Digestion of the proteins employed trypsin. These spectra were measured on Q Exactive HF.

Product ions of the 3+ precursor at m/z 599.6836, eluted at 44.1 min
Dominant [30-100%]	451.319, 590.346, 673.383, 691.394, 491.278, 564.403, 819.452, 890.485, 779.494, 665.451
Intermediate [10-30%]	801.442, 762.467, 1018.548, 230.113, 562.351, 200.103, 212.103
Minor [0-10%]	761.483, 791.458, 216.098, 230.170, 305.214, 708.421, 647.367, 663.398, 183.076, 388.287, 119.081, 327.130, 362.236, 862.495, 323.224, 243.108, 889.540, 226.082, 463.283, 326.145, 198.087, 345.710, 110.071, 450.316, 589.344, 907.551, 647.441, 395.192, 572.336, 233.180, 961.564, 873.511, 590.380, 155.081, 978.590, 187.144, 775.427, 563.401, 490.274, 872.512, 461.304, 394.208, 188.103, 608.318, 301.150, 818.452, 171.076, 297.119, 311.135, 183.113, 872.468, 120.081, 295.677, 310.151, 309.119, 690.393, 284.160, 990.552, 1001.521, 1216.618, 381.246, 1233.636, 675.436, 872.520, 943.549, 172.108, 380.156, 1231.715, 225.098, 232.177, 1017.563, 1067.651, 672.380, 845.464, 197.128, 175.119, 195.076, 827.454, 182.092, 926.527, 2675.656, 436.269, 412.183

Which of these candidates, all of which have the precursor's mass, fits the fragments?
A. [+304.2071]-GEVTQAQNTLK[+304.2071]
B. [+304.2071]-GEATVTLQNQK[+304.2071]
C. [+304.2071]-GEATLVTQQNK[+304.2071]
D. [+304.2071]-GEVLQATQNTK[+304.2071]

A. For the b and y ions, the match counts are 14 for A, 3 for B, 3 for C and 4 for D.

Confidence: very strong
Marked peaks:
mz,ion
451.319,y(1) +K[+304.2071]
564.403,y(2) +L
665.451,y(3) +T
779.494,y(4) +N
907.551,y(5) +Q
978.590,y(6) +A
362.236,b(1) +[+304.2071]-G
491.278,b(2) +E
590.346,b(3) +V
691.394,b(4) +T
819.452,b(5) +Q
890.485,b(6) +A
1018.548,b(7) +Q
1233.636,b(9) +NT
647.441,y(3)-H2O
761.483,y(4)-H2O
762.467,y(4)-NH3
381.246,y(4)-H2O^2
889.540,y(5)-H2O
961.564,y(6)-NH3
572.336,b(3)-H2O
673.383,b(4)-H2O
801.442,b(5)-H2O
1001.521,b(7)-NH3
1216.618,b(9)-NH3
463.283,a(2)
562.351,a(3)
663.398,a(4)
791.458,a(5)
862.495,a(6)
990.552,a(7)
172.108,int. QA-CO
188.103,int. NT-CO
198.087,int. NT-H2O
200.103,int. QA
212.103,int. TQ-H2O
216.098,int. NT
230.113,int. TQ
243.108,int. QN
301.150,int. TQA
305.214,tag ion